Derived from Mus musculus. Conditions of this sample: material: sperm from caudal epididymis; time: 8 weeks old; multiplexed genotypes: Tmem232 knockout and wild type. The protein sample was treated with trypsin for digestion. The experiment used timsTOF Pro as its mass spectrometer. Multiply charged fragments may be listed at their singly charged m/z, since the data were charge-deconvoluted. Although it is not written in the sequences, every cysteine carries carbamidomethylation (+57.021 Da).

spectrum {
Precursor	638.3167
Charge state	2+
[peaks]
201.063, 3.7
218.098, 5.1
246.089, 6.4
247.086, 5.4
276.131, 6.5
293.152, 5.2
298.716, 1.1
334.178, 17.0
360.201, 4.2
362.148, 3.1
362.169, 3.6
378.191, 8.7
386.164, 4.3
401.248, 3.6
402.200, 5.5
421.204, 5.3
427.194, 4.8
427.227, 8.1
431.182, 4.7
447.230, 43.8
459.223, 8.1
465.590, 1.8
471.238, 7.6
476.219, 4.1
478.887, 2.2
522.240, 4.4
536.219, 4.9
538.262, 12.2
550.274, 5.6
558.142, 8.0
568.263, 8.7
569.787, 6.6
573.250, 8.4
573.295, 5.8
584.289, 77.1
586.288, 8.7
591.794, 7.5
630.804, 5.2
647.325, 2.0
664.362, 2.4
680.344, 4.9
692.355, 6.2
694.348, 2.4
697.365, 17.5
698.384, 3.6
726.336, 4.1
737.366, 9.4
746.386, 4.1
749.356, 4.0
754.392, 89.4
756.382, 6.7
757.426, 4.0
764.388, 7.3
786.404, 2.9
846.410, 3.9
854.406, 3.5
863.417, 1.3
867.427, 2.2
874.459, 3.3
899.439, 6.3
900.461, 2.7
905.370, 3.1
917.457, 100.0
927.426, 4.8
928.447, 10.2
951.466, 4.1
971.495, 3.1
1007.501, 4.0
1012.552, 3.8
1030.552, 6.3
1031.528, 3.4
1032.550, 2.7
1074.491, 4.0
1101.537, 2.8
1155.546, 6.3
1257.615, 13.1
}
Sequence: MNLYGIHSGQR (99%)
Mods: none; Formula: C54H86N18O16S; Precursor error: -0.1 ppm; Matched intensity: 57%; Backbone bonds with an ion: 7 of 10; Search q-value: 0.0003; Measured neutral mass: 1274.619 Da; Order not shown by the fragments: M1-N2, G9-R11
Fragment assignments: y8 (917.46), y7 (754.39), y5 (584.29), y4 (447.23), y6 (697.37), int LYG (334.18), y7-17 (737.37), b2 (246.09), y8-18 (899.44), y9 (1030.55), b6 (692.36), a2 (218.10), y6-17 (680.34), b4 (522.24), y3 (360.20), y9-18 (1012.55)